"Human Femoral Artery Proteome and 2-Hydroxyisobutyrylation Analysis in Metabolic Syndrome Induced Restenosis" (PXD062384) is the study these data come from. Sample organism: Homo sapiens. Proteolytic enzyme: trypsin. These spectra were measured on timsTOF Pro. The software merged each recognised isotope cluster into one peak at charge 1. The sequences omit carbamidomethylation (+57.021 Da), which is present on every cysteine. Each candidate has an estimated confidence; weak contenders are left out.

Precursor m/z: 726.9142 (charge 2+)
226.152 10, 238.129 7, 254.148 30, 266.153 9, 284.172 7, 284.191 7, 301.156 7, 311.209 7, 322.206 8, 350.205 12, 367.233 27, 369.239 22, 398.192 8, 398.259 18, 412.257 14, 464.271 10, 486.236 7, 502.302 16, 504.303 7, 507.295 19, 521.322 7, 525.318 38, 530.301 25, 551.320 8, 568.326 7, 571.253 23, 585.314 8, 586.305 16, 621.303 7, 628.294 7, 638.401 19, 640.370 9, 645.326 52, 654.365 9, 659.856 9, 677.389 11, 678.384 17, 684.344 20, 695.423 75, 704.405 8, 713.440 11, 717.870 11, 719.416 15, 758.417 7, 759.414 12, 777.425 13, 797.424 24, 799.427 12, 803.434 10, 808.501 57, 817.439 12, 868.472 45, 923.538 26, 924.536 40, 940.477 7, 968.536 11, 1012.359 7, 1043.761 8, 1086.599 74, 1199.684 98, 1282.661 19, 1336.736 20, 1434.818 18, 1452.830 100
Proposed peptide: [Delta:H(2)C(2)]-VQLYDLGLQIHK
Reliability: 25%
Fragment matches: 226.152 a2+, 254.148 b2+, 284.172 y2+, 350.205 b3-NH3+, 367.233 b3+, 412.257 LGLQ internal, 502.302 a4+, 525.318 y4+, 530.301 b4+, 628.294 b5-NH3+, 638.401 y5+, 645.326 b5+, 678.384 y6-NH3+, 695.423 y6+, 758.417 b6+, 797.424 b7-H2O+, 808.501 y7+, 923.538 y8+, 1086.599 y9+, 1199.684 y10+, 1452.830 p+